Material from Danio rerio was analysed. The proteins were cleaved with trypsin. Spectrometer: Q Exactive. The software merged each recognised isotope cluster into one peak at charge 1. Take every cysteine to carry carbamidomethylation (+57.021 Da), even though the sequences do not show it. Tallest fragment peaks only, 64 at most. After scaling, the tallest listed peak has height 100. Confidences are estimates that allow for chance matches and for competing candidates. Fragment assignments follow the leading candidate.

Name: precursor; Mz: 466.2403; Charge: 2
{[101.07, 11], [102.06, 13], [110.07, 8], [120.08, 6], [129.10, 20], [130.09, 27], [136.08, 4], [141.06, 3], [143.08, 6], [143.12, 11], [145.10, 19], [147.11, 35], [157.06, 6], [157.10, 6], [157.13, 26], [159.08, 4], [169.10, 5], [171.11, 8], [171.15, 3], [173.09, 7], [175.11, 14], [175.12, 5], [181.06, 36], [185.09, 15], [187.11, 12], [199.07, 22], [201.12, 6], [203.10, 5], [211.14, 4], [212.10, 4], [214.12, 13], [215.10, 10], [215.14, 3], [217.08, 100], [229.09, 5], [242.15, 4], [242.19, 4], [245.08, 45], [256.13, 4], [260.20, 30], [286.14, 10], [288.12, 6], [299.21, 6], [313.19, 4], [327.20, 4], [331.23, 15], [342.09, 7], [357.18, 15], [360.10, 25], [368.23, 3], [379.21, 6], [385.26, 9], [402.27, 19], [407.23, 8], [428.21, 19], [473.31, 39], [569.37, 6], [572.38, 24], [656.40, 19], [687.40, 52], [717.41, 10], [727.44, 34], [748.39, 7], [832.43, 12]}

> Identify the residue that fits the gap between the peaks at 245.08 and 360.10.
Subtraction gives 115.02, which matches the residue mass of aspartate (D) (115.03).

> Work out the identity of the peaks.
217.08 = a2+, 687.40 = y7+, 245.08 = b2+, 473.31 = y5+, 147.11 = y1+, 260.20 = y2+, 130.09 = y1-NH3+, 360.10 = b3+, 572.38 = y6+, 129.10 = y1-H2O+, 402.27 = y4+, 357.18 = DVAA internal, 331.23 = y3+, 214.12 = AAA internal, 102.06 = E immonium, 187.11 = DV-CO internal, 143.12 = VA-CO internal, 215.10 = DV internal, 286.14 = DVA internal, 171.11 = VA internal, 342.09 = b3-H2O+, 143.08 = AA internal, 313.19 = VAAA internal, 327.20 = AAAL internal, 242.15 = VAA internal, 242.19 = y2-H2O+

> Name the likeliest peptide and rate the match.
DEDVAAALK
ID confidence: 99%
Next best: -

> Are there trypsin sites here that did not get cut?
There are none.

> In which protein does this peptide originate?
Parvalbumin-2 (pvalb2, Q9I8V0), residues 9 to 17.

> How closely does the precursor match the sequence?
m/z (calc) = 466.2402; error = +0.2 ppm.

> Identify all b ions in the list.
b2 and b3.